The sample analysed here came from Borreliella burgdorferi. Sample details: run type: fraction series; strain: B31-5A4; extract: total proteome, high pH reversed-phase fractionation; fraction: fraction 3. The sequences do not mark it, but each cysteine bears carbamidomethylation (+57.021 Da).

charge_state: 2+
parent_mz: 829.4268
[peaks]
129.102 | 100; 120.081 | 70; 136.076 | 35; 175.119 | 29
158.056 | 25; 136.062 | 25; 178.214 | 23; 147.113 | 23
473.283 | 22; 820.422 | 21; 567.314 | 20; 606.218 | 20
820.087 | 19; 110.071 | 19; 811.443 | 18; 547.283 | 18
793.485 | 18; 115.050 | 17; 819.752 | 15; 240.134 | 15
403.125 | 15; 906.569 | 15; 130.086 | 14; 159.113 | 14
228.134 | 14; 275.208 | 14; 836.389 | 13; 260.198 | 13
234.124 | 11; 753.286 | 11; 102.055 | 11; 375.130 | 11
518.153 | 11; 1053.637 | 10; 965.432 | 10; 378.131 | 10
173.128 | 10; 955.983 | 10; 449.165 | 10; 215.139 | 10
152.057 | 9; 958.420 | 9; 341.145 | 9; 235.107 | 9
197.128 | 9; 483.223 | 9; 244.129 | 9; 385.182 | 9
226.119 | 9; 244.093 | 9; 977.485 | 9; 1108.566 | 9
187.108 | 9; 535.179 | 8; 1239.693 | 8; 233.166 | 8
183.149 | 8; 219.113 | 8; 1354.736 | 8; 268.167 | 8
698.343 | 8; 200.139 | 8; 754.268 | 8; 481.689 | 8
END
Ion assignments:
147.11	y1 +K
275.21	y2 +K
567.31	y4 +YE
793.49	y6 +LI
906.57	y7 +I
1053.64	y8 +F
1239.69	y10 +DA
1354.74	y11 +D
129.10	y1-H2O
130.09	y1-NH3
820.42	precursor-H2O++
378.13	FDD internal
449.17	FDDA internal
102.06	imm(E)
120.08	imm(F)
136.08	imm(Y)
What it could be:
1. (+42.01)-NFDDAFILIYEKK [99%]
Calculated mass: 1656.8399 Da | Error: -0.5 ppm | Explained intensity: 39% | Order taken from the database: N1-F2, D4-A5, Y10-E11